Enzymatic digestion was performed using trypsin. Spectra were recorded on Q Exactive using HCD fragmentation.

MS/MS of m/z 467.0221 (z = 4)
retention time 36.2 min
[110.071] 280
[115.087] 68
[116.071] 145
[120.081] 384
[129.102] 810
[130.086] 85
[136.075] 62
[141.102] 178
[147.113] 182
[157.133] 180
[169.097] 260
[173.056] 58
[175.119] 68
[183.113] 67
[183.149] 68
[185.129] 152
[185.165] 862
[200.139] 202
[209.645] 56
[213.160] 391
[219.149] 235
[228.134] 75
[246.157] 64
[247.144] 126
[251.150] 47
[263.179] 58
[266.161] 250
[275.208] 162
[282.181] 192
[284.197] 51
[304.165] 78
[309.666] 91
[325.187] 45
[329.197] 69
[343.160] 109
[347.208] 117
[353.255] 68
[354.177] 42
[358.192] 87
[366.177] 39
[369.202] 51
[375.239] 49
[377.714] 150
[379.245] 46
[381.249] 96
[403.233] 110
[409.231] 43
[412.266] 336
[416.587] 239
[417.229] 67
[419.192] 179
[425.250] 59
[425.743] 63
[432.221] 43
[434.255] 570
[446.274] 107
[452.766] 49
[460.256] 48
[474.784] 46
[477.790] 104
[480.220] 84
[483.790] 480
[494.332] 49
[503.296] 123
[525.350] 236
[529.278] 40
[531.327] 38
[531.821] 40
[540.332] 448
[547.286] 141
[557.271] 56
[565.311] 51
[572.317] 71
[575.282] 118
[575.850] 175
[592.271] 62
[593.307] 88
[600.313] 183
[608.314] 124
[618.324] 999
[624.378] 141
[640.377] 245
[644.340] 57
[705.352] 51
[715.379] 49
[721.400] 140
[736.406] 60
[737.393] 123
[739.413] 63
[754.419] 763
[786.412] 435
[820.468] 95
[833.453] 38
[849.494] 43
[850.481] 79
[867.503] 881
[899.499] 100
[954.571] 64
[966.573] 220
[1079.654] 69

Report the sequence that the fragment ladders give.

Precursor neutral mass is 1864.059 Da (m/z 467.0221, charge state 4+).

y ions: C-terminus first, starting mass water plus a proton (19.018):
y1 147.113: +128.095 = K
y2 275.208: +128.095 = K
y3 412.266: +137.058 = H
y4 525.350: +113.084 = L/I
y5 640.377: +115.027 = D
y6 754.419: +114.042 = N
y7 867.503: +113.084 = L/I
y8 966.573: +99.070 = V
y9 1079.654: +113.081 = L/I
Remainder from the last y ion to MH+: 785.41 = an unresolved gap

b series from the N-terminal end, starting value H+ (1.007):
b2 200.139: +199.132 = a gap that fits A + K (order open)
b3 347.208: +147.069 = F
b4 446.274: +99.066 = V
b5 503.296: +57.022 = G
b6 618.324: +115.028 = D
b7 715.379: +97.055 = P
b8 786.412: +71.033 = A
b9 899.499: +113.087 = L/I

Reading, N- to C-terminus: <gap 199.132>FVGDPALVLNDLHKK (unresolved stretches are given as masses). Read L as L or I.

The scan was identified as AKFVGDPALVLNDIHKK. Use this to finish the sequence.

Gap 199.132 -> AK (199.132)
The peptide's calculated mass is 1864.057 Da.

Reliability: high, 99%
Fragment matches: y1 +K at 147.11 | y2 +K at 275.21 | y3 +H at 412.27 | y4 +I at 525.35 | y4++ at 263.18 | y5 +D at 640.38 | y6 +N at 754.42 | y6++ at 377.71 | y7 +L at 867.50 | y7++ at 434.26 | y8 +V at 966.57 | y8++ at 483.79 | y9 +L at 1079.65 | y9++ at 540.33 | y10++ +A at 575.85 | y11++ +P at 624.38 | y11+++ at 416.59 | b2 +AK at 200.14 | b3 +F at 347.21 | b4 +V at 446.27 | b5 +G at 503.30 | b6 +D at 618.32 | b6++ at 309.67 | b7 +P at 715.38 | b7++ at 358.19 | b8 +A at 786.41 | b9 +L at 899.50 | y1-H2O at 129.10 | y1-NH3 at 130.09 | y6-H2O at 736.41 | y6-NH3 at 737.39 | y6-NH3++ at 369.20 | y7-H2O at 849.49 | y7-NH3 at 850.48 | y7-H2O++ at 425.25 | y7-NH3++ at 425.74 | y8-H2O++ at 474.78 | y9-H2O++ at 531.33 | y9-NH3++ at 531.82 | b2-NH3 at 183.11 | b3-H2O at 329.20 | b6-H2O at 600.31 | int(PA-CO) at 141.10 | int(AL-CO) at 157.13 | int(PA) at 169.10 | int(GD) at 173.06 | int(AL) at 185.13 | int(LV-CO) at 185.17 | int(LV) at 213.16 | int(FV-CO) at 219.15 | int(LN) at 228.13 | int(FV) at 247.14 | int(IH) at 251.15 | int(HK) at 266.16 | int(PAL) at 282.18 | int(ALV) at 284.20 | int(FVG) at 304.17 | int(LND) at 343.16 | int(DIH) at 366.18 | int(KFV) at 375.24 | int(IHK) at 379.25 | int(PALV) at 381.25 | int(FVGD) at 419.19 | int(NDIH) at 480.22 | int(PALVL) at 494.33 | immonium H at 110.07 | immonium F at 120.08